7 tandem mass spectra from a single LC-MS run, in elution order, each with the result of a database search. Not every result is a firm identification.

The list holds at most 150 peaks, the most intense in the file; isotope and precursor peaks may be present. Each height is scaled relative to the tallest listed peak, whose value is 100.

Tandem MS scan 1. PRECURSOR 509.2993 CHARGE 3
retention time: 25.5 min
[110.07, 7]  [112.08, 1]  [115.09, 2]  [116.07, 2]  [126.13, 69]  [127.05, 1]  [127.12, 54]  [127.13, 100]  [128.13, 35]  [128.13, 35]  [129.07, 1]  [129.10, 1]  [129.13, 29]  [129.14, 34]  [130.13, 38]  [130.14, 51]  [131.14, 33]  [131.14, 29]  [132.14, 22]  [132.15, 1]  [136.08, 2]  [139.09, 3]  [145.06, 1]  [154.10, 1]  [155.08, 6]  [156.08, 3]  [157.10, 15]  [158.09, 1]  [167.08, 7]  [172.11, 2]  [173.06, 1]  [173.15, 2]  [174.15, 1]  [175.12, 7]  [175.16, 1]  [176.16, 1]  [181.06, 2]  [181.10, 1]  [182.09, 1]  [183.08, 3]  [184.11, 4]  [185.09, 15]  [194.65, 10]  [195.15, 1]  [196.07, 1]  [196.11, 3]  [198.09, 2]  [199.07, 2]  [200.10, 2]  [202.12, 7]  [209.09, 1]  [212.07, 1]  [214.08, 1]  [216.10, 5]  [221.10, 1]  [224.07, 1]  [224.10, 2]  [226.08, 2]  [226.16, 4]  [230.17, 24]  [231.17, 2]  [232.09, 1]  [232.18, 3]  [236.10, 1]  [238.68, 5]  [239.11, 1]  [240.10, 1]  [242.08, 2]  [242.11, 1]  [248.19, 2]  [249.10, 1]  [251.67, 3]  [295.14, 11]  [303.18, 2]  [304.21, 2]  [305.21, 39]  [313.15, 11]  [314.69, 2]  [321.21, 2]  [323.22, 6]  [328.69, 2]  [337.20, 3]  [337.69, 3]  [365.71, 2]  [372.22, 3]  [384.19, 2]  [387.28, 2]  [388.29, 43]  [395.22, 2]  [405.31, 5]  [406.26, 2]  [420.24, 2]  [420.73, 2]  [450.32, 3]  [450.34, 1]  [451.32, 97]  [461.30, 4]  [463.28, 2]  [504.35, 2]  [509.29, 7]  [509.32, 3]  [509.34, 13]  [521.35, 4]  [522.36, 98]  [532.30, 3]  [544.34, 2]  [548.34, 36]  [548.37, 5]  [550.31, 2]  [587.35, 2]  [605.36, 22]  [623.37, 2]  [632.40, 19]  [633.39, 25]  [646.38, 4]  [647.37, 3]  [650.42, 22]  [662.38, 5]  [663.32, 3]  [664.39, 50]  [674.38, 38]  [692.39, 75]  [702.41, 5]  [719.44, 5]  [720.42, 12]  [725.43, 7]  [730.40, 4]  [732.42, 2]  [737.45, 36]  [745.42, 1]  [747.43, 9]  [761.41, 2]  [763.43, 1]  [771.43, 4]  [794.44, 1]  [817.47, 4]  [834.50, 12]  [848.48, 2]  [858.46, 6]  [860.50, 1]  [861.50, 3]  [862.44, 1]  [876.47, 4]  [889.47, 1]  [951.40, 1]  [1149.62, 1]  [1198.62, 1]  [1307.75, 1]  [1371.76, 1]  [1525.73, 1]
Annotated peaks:
y1 +K(+304.21) 451.32
y1++ 226.16
y2 +A 522.36
y3 +Q 650.42
y4 +S 737.45
y5 +P 834.50
b2 +K(+304.21)D 548.34
b3 +G 605.36
b3++ 303.18
b4 +S 692.39
b5++ +P 395.22
b6 +S 876.47
y2-H2O 504.35
y3-H2O 632.40
y3-NH3 633.39
y4-H2O 719.44
y4-NH3 720.42
y5-NH3 817.47
b3-H2O 587.35
b4-H2O 674.38
b4-H2O++ 337.69
b5-H2O 771.43
b6-H2O 858.46
a1 405.31
a4 664.39
a6 848.48
internal GS-H2O 127.05
internal GS 145.06
internal SP-CO 157.10
internal SP-H2O 167.08
internal QA-CO 172.11
internal DG 173.06
internal SP 185.09
internal SQ-H2O 198.09
internal QA 200.10
internal SQ 216.10
internal GSP-H2O 224.10
internal GSP 242.11
internal PSQ-H2O 295.14
internal PSQ 313.15
internal PSQA 384.19
whole tag 305.21
reporter 126.13
reporter 127.12
reporter 127.13
reporter 128.13
reporter 128.13
reporter 129.13
reporter 129.14
reporter 130.13
reporter 130.14
reporter 131.14
reporter 131.14
reporter 132.14
reporter 132.15
ID: K(+304.21)DGSPSQAK(+304.21)
Conf.: 0.80
Lower-ranked matches: (+304.21)-KDGSPSQAK(+304.21) 0.15
Species: Mus musculus | Measured neutral mass: 1524.876 Da

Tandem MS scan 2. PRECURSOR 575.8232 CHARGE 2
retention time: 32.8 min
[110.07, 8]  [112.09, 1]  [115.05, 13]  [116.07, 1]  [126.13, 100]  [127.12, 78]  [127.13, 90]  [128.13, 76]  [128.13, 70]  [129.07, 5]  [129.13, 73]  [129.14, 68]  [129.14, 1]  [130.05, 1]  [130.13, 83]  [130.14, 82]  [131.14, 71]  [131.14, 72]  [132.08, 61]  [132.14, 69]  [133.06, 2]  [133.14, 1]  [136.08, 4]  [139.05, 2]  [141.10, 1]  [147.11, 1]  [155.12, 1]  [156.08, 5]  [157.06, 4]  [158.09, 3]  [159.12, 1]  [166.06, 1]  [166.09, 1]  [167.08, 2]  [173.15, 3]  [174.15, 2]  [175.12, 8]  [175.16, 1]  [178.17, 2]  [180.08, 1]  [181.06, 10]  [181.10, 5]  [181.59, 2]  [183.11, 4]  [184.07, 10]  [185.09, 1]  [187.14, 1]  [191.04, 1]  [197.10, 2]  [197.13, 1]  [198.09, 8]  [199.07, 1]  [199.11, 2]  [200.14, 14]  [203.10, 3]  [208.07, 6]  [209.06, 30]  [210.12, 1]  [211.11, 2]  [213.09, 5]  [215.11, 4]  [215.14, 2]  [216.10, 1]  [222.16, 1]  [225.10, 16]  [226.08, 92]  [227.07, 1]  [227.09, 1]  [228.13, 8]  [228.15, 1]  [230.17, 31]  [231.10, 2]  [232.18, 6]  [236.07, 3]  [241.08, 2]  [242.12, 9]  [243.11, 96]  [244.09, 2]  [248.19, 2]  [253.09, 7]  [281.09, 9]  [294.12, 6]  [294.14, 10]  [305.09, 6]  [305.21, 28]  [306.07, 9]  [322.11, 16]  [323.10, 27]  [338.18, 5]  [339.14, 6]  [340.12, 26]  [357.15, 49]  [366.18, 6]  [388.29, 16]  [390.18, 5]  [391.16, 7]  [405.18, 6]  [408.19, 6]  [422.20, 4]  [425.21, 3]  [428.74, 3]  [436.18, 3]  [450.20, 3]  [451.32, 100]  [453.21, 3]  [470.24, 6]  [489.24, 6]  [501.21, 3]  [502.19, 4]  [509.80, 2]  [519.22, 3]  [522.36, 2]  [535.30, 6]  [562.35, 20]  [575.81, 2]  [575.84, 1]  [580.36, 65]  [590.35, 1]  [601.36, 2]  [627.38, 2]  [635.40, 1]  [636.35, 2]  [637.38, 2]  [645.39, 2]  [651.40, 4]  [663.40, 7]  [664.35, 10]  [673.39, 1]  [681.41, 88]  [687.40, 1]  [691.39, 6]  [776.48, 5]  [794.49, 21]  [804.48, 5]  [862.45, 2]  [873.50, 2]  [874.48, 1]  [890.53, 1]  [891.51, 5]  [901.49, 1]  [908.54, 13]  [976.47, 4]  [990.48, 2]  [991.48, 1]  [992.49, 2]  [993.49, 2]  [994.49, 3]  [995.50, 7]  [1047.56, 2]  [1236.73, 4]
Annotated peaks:
y1 +K(+304.21) 451.32
y2 +E 580.36
y3 +T 681.41
y4 +L 794.49
y5 +N 908.54
b2 +NQ 243.11
b3 +N 357.15
b4 +L 470.24
y2-H2O 562.35
y3-H2O 663.40
y4-H2O 776.48
y5-H2O 890.53
y5-NH3 891.51
y6-H2O++ 509.80
b2-H2O 225.10
b2-NH3 226.08
b3-H2O 339.14
b3-NH3 340.12
b4-NH3 453.21
a2 215.11
internal LT-CO 187.14
internal LT-H2O 197.13
internal NL-CO 200.14
internal TE-CO 203.10
internal TE-H2O 213.09
internal LT 215.14
internal NL 228.13
internal TE 231.10
whole tag 305.21
reporter 126.13
reporter 127.12
reporter 127.13
reporter 128.13
reporter 128.13
reporter 129.13
reporter 129.14
reporter 129.14
reporter 130.13
reporter 130.14
reporter 131.14
reporter 131.14
reporter 132.14
reporter 133.14
b2-NH3 M+1 227.09
ID: NQNLTEK(+304.21)
Conf.: 0.98
Lower-ranked matches: none found
Modified residues: a TMTpro tag on K7 | Calculated mass: 1149.6314 Da | Species: Mus musculus | Measured neutral mass: 1149.632 Da

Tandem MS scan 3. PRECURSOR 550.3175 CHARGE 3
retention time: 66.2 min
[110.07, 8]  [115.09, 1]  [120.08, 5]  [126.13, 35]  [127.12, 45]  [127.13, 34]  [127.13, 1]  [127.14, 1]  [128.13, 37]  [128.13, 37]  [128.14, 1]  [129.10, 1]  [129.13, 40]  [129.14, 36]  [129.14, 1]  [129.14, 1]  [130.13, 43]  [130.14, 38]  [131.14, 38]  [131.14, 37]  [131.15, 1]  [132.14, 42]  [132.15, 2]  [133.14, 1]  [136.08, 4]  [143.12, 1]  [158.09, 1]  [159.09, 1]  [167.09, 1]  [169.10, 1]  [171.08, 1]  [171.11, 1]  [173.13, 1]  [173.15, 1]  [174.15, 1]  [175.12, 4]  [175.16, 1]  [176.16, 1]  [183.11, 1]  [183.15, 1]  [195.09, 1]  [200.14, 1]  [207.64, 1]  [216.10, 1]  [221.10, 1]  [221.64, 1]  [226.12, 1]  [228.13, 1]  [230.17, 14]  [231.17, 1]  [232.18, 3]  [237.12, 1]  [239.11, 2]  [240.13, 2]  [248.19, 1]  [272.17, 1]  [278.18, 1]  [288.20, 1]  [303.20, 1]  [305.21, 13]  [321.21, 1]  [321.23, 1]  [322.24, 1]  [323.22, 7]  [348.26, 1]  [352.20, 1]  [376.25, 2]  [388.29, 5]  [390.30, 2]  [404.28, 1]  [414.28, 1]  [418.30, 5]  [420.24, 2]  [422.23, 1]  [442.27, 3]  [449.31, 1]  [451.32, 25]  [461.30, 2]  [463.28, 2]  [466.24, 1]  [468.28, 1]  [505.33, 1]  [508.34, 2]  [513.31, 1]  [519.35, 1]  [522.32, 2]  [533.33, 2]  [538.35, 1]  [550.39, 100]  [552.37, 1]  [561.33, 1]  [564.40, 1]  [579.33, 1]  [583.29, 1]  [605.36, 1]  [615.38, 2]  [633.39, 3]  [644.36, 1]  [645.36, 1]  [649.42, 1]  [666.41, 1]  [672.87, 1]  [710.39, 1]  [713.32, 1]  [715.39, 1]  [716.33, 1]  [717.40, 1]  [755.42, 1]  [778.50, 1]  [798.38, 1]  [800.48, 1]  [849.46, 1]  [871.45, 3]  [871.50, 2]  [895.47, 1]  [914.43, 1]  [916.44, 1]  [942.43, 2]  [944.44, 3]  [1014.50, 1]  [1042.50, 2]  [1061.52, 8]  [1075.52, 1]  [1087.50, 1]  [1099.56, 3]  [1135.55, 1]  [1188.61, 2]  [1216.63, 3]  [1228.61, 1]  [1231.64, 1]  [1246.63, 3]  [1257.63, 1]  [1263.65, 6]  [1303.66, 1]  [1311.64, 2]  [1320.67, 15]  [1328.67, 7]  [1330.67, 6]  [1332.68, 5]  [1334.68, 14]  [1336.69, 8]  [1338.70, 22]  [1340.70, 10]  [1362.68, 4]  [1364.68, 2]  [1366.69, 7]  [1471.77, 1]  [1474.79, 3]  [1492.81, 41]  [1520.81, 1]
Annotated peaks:
y1 +K(+304.21) 451.32
y4 +VEV 778.50
y8 1231.64
b1 +(+304.21)-L 418.30
b3 +QS 633.39
b5 +SE(+21.98) 871.45
b7 +VE 1099.56
b3-H2O 615.38
a1 390.30
whole tag 305.21
reporter 126.13
reporter 127.12
reporter 127.13
reporter 127.13
reporter 127.14
reporter 128.13
reporter 128.13
reporter 128.14
reporter 129.13
reporter 129.14
reporter 129.14
reporter 129.14
reporter 130.13
reporter 130.14
reporter 131.14
reporter 131.14
reporter 131.15
reporter 132.14
reporter 132.15
reporter 133.14
ID: (+304.21)-LQSSEVEVK(+304.21) and a sodium ion in place of a proton (+21.982 Da), position not fixed by the fragments
Conf.: 0.35
Lower-ranked matches: none found
Measured neutral mass: 1647.931 Da

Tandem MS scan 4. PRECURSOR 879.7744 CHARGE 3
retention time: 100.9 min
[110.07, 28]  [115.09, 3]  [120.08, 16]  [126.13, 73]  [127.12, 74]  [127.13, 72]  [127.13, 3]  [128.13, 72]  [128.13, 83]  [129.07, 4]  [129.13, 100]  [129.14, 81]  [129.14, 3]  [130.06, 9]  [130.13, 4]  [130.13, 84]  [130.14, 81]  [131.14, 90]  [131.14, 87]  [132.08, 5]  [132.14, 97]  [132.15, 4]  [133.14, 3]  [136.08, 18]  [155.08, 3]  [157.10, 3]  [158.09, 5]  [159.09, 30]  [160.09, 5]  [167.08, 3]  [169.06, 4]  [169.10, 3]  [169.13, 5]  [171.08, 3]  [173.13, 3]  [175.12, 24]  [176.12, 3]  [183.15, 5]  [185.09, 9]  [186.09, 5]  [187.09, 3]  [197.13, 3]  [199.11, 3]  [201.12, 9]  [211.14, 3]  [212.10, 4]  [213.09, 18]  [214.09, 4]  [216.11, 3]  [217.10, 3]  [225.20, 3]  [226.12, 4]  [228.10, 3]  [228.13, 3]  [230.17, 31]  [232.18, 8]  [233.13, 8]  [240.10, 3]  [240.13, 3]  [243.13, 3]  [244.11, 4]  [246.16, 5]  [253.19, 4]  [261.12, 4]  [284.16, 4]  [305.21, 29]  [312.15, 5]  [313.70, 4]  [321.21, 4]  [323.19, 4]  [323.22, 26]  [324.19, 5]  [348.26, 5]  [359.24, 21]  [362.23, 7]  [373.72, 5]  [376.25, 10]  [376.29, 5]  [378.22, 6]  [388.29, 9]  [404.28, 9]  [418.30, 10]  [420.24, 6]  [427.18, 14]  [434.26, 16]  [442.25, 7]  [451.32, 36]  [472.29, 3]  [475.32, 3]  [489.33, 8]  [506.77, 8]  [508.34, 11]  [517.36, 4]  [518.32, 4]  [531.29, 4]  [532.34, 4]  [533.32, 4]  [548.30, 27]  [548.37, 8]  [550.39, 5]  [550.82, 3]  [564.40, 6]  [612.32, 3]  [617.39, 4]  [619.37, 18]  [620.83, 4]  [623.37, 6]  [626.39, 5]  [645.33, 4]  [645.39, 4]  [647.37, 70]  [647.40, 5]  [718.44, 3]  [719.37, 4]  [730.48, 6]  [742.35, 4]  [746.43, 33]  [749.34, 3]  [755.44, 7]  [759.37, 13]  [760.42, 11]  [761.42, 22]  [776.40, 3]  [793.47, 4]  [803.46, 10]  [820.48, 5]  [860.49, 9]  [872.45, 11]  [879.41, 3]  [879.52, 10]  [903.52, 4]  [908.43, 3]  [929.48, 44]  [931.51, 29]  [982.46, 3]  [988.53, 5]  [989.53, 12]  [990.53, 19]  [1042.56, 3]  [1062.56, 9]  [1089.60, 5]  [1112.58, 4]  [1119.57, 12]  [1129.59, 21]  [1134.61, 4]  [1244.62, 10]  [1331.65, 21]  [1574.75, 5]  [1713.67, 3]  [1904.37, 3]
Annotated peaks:
y1 +R 175.12
y2 +A 246.16
y3 +L 359.24
y5 +GD 531.29
y6 +N 645.33
y7 +N 759.37
y8 +L 872.45
y9 +G 929.48
y10 +L 1042.56
y11 +S 1129.59
y12 +D 1244.62
y13 +S 1331.65
y15 +GW 1574.75
b1 +(+304.21)-E 434.26
b2 +N 548.30
b3 +V 647.37
b4 +V 746.43
b5 +G 803.46
b6 +Q 931.51
b7 +M 1062.56
b8 +G 1119.57
y1-NH3 158.09
y7-NH3 742.35
a3 619.37
a4 718.44
a6 903.52
internal VG 157.10
internal SL-CO 173.13
internal GQ 186.09
internal SL 201.12
internal GW-CO 216.11
internal LN 228.13
internal GW 244.11
imm W 159.09
whole tag 305.21
reporter 126.13
reporter 127.12
reporter 127.13
reporter 127.13
reporter 128.13
reporter 128.13
reporter 129.13
reporter 129.14
reporter 129.14
reporter 130.13
reporter 130.13
reporter 130.14
reporter 131.14
reporter 131.14
reporter 132.14
reporter 132.15
reporter 133.14
imm W M+1 160.09
y1 M+1 176.12
ID: (+304.21)-ENVVGQMGWSDSLGLNNGDLAR at M+1
Conf.: 0.99
Lower-ranked matches: none found
Modified residues: a TMTpro tag on the N-terminus | Calculated mass: 2635.2985 Da | Species: Mus musculus | Measured neutral mass: 2636.301 Da (M+1 peak)

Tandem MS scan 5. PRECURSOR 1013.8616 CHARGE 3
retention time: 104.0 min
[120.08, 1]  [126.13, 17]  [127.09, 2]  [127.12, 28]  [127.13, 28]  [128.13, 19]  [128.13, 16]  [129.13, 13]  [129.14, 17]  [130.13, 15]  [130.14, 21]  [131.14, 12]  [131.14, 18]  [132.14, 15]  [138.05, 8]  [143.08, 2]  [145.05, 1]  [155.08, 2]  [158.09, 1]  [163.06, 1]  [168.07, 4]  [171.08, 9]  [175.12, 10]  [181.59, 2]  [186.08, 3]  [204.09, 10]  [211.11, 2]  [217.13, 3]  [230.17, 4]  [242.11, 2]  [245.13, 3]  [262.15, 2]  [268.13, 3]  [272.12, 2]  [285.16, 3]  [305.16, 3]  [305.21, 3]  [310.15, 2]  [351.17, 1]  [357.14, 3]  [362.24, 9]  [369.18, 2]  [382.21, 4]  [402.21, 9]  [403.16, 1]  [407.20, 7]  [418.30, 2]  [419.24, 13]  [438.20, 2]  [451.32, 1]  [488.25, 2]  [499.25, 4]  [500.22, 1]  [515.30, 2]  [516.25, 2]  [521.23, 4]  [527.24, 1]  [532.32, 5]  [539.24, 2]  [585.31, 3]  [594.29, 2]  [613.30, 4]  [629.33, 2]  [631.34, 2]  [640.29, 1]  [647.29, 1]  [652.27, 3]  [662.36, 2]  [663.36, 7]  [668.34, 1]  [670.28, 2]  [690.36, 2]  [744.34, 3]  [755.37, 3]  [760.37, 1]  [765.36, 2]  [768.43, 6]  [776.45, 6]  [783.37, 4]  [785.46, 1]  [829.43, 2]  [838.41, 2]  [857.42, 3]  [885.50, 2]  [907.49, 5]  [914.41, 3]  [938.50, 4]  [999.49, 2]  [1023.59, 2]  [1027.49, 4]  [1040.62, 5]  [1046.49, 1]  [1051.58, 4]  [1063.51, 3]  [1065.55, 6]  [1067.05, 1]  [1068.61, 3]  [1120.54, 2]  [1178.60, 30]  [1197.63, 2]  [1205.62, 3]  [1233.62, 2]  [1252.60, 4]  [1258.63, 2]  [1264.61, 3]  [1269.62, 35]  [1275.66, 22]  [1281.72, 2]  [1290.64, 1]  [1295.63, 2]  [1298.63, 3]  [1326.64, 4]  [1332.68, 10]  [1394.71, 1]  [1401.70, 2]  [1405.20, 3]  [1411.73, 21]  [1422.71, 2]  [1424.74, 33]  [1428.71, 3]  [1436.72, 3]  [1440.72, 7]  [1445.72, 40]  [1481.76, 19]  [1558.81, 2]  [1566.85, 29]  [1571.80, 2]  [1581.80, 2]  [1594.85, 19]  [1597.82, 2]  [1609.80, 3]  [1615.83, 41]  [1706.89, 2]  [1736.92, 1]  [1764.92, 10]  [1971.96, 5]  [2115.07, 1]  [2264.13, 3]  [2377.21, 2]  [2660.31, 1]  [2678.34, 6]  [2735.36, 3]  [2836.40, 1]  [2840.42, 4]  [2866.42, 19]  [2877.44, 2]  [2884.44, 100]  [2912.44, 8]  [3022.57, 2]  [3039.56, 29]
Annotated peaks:
y1 +R 175.12
y3 +PF 419.24
y4 +L 532.32
y5 +M 663.36
y6 +L 776.45
y7 +M 907.49
y9 +GT 1065.55
y10 +P(+15.99) 1178.60
y11 +P 1275.66
y12 +G 1332.68
y13 +P(+15.99) 1445.72
y14 +L 1558.81
y15 +G 1615.83
y19 1971.96
y26 2678.34
b1 +(+304.21)-G 362.24
b5 785.46
b8 +P(+15.99)GL 1068.61
b12 1424.74
b13 +G 1481.76
b14 +L 1594.85
b16 +P(+15.99)G 1764.92
b20++ 1067.05
b21 +M 2264.13
b22 +L 2377.21
y1-NH3 158.09
y2-NH3 305.16
y3-NH3 402.21
y4-NH3 515.30
y11-NH3 1258.63
y11-H2O++ 629.33
y13-NH3 1428.71
y15-H2O 1597.82
y16-NH3++ 857.42
y26-H2O 2660.31
b5-NH3 768.43
b7-NH3 938.50
b8-NH3 1051.58
b20-H2O 2115.07
a8 1040.62
a14 1566.85
a16 1736.92
p 3039.56
internal GP-CO 127.09
internal P(+15.99)G-CO 143.08
internal GP 155.08
internal P(+15.99)G 171.08
internal PP(+15.99) 211.11
internal P(+15.99)GA 242.11
internal ML 245.13
internal PP(+15.99)G 268.13
internal P(+15.99)GT 272.12
internal P(+15.99)GAD 357.14
internal PP(+15.99)GT 369.18
internal P(+15.99)GTM 403.16
internal P(+15.99)GPP(+15.99)G 438.20
internal PP(+15.99)GTM 500.22
internal P(+15.99)GTML 516.25
internal P(+15.99)GADGL 527.24
internal P(+15.99)GPP(+15.99)GT 539.24
internal PP(+15.99)GTML 613.30
internal P(+15.99)GTMLM 647.29
imm F 120.08
whole tag 305.21
reporter 126.13
reporter 127.12
reporter 127.13
reporter 128.13
reporter 128.13
reporter 129.13
reporter 129.14
reporter 130.13
reporter 130.14
reporter 131.14
reporter 131.14
reporter 132.14
ID: (+304.21)-GPP(+15.99)GRP(+15.99)GLP(+15.99)GADGLP(+15.99)GPP(+15.99)GTMLMLPFR
Conf.: 0.70
Lower-ranked matches: none found
Measured neutral mass: 3038.563 Da

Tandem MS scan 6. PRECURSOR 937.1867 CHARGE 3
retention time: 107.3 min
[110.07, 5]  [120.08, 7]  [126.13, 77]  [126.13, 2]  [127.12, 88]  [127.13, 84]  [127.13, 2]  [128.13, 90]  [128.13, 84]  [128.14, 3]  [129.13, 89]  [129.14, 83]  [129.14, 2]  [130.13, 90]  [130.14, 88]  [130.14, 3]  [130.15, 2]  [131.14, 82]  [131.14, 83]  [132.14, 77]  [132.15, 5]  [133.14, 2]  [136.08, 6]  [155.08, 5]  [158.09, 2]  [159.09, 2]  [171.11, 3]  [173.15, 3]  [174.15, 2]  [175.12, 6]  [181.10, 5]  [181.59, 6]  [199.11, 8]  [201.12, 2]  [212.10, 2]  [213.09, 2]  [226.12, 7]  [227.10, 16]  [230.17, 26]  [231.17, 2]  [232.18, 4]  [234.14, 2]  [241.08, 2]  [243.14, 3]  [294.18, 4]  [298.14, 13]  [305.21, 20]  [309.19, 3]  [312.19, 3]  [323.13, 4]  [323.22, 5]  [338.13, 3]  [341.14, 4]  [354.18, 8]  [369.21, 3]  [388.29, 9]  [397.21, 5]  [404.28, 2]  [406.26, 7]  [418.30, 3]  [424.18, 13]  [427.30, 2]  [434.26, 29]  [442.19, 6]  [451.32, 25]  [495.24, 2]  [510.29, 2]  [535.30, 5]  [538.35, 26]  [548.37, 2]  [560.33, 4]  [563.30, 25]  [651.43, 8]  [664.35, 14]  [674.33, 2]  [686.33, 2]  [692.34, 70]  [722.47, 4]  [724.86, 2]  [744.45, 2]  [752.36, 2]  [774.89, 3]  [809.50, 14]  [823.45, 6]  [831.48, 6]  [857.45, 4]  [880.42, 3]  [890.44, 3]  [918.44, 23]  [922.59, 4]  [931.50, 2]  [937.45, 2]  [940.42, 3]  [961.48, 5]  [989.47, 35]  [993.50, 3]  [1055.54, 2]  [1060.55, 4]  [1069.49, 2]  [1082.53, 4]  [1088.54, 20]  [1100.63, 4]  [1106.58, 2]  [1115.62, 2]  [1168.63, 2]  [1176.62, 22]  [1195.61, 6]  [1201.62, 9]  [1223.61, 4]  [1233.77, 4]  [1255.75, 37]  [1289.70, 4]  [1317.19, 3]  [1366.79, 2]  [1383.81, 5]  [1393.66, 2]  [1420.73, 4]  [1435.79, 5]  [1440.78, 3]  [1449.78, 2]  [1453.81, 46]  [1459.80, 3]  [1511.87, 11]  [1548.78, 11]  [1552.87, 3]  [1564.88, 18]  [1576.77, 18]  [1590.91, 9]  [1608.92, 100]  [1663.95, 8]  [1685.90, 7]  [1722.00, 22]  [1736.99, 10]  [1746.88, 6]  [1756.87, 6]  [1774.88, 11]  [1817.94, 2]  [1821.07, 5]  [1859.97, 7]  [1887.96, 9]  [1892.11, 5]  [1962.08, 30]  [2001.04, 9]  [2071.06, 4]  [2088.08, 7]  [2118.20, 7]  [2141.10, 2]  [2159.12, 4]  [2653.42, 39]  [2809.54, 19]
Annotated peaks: none made
ID: unassigned
Measured neutral mass: 2808.538 Da

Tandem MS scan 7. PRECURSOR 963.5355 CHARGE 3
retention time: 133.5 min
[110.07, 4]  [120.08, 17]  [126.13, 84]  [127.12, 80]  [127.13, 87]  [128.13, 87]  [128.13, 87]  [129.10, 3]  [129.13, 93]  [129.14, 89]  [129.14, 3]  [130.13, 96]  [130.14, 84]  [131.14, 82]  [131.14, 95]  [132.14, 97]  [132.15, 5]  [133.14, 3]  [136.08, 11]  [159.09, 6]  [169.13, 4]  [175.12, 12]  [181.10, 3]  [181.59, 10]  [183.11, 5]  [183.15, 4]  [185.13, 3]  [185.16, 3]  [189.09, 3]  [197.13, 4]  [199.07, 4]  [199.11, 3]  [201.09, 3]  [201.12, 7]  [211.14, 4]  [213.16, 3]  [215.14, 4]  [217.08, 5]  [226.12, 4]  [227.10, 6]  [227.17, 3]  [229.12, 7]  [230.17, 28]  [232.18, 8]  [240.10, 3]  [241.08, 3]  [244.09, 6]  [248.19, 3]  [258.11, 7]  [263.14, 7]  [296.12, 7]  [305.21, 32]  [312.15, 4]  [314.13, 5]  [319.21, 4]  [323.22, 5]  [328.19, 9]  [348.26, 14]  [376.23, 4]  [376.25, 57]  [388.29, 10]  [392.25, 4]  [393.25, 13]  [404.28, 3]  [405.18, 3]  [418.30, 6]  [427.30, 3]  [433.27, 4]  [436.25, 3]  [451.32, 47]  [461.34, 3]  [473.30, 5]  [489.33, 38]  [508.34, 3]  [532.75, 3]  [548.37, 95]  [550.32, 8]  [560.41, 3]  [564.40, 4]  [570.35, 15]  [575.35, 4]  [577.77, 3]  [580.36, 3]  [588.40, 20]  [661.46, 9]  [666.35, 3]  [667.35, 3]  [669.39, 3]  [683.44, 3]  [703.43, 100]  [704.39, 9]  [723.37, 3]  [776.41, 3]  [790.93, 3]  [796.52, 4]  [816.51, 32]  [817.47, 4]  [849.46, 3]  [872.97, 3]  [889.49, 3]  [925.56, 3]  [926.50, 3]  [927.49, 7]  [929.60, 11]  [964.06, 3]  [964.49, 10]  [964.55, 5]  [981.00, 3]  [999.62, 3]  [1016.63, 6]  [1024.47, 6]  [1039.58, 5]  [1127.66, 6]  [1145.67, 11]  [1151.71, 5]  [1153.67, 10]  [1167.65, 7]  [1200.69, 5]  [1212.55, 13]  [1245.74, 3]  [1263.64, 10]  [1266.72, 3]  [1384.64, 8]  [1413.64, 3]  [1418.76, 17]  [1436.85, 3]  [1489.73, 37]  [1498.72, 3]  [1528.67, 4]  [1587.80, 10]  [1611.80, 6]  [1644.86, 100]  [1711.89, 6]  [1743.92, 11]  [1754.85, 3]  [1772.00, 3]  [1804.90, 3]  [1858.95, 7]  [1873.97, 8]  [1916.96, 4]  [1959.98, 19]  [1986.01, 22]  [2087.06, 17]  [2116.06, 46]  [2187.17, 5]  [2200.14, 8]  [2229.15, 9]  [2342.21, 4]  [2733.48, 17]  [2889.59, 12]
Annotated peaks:
y1 +K(+304.21) 451.32
y2 +P 548.37
y3 +L 661.46
y5 +E(+21.98)I 925.56
y7 +FQ 1200.69
y9 +SM 1418.76
y11 +PE 1644.86
y12 +V 1743.92
b1 +(+304.21)-A 376.25
b2 +L 489.33
b3 +V 588.40
b4 +D 703.43
b5 +I 816.51
b6 +L 929.60
b7 +S 1016.63
b8 +E 1145.67
b8-H2O 1127.66
a1 348.26
a2 461.34
a3 560.41
internal VP-CO 169.13
internal LS-H2O 183.11
internal LP-CO 183.15
internal LV-CO 185.16
internal SE-CO 189.09
internal VP 197.13
internal SE-H2O 199.07
internal PE-CO 199.11
internal LS 201.12
internal LP 211.14
internal LV 213.16
internal SE 217.08
internal PE 227.10
internal IL 227.17
internal DI 229.12
internal PES-H2O 296.12
internal PES 314.13
internal LVD 328.19
imm F 120.08
whole tag 305.21
reporter 126.13
reporter 127.12
reporter 127.13
reporter 128.13
reporter 128.13
reporter 129.13
reporter 129.14
reporter 129.14
reporter 130.13
reporter 130.14
reporter 131.14
reporter 131.14
reporter 132.14
reporter 132.15
reporter 133.14
ID: (+304.21)-ALVDILSEVPESMFQEILPK(+304.21) with a sodium ion in place of a proton (+21.982 Da); the site is not settled
Conf.: 0.90
Lower-ranked matches: none found
Species: Mus musculus | Measured neutral mass: 2887.585 Da

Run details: Sample organism: Mus musculus. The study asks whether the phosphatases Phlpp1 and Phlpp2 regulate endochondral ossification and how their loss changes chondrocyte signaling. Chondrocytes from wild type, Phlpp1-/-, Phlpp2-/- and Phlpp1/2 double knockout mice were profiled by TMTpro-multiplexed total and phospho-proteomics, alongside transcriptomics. Sample details: material: chondrocytes; extract: total protein (unenriched); fraction: 01. Digestion of the proteins employed trypsin. Instrument used: Orbitrap Fusion Lumos.